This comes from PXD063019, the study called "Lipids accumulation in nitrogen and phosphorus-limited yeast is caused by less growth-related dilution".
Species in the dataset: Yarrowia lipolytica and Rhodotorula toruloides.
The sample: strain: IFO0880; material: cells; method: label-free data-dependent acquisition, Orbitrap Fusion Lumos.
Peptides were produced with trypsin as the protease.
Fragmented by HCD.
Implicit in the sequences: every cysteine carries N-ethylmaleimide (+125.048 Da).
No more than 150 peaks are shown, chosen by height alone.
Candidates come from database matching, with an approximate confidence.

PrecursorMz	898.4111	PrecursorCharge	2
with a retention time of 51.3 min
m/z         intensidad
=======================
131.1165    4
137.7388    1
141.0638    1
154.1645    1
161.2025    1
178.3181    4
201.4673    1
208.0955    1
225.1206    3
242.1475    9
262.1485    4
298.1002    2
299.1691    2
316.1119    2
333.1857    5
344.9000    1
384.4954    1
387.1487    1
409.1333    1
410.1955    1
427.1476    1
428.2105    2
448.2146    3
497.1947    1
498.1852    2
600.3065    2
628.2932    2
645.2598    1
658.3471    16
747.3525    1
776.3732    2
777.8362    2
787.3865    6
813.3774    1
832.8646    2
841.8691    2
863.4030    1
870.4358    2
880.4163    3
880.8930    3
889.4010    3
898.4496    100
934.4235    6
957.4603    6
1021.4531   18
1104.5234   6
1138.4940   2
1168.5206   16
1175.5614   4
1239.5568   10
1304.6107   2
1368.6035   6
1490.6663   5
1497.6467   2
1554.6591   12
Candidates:
1. LQGEEAFSM(ox)EPLDASR [99%]
Modified residues: oxidation on M9
Formula: C75H118N20O29S
Precursor error: -1.0 ppm
Share of listed intensity explained: 53%
Precursor neutral mass: 1794.808 Da
Stretches of unproven order: P11-L12, S15-R16
Peak identities: b2-NH3 = 225.1206 | b2 = 242.1475 | y2 = 262.1485 | int(GEE-H2O) = 298.1002 | b3 = 299.1691 | int(GEE) = 316.1119 | y3 = 333.1857 | int(GEEA) = 387.1487 | b4-H2O = 410.1955 | b4 = 428.2105 | y4 = 448.2146 | b6 = 628.2932 | y6 = 658.3471 | y14++ = 777.8362 | y7 = 787.3865 | y15-H2O++ = 832.8646 | y15++ = 841.8691 | parent-H2O++ = 889.4010 | y8 = 934.4235 | y9-CH4SO = 957.4603 | y9 = 1021.4531 | y10-CH4SO = 1104.5234 | y10 = 1168.5206 | y11-CH4SO = 1175.5614 | y11 = 1239.5568 | y12-CH4SO = 1304.6107 | y12 = 1368.6035 | y14-CH4SO = 1490.6663 | y13 = 1497.6467 | y14 = 1554.6591